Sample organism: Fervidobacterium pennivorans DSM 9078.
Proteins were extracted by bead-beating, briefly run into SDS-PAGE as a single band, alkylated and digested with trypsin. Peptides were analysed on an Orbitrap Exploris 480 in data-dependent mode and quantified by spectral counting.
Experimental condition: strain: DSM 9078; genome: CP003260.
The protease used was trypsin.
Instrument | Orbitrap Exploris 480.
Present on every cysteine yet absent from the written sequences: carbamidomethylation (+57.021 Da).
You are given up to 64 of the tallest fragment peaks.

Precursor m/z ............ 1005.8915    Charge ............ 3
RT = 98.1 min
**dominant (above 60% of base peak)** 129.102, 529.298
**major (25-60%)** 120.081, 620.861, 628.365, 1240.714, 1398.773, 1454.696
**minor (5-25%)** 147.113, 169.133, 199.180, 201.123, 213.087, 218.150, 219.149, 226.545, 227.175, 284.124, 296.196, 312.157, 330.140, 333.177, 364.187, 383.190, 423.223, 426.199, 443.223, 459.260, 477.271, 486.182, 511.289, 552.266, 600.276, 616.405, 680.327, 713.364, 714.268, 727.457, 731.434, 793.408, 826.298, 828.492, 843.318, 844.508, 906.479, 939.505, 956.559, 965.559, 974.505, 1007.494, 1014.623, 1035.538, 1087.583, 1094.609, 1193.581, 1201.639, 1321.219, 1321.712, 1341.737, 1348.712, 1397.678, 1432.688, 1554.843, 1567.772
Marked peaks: {"120.08": "imm. F", "129.10": "y1-H2O", "147.11": "y1", "219.15": "a2", "284.12": "internal PEG", "364.19": "b7-NH3++", "600.28": "internal PGNTVM", "616.41": "y5", "620.86": "y11++", "731.43": "y6", "844.51": "y7", "974.51": "b9", "1014.62": "y9", "1087.58": "b10", "1201.64": "b12", "1240.71": "y11", "1321.22": "b26++", "1321.71": "b26++ 13C", "1341.74": "y12", "1348.71": "b13", "1398.77": "y13", "1554.84": "y15"}
Best hit: FVKPGNTVMIGGFLGVGTPEGIIDKIVEK
Reliability: 99%
Not ruled out: -
Mods: none; Chemical formula: C139H227N33O39S; Calculated monoisotopic mass: 3014.6515 Da; Precursor error: +0.4 ppm; Matched intensity: 40%; Backbone bonds with an ion: 14 of 28; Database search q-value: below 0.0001; Protein's organism: Fervidobacterium pennivorans; Specificity: one end was not made by the enzyme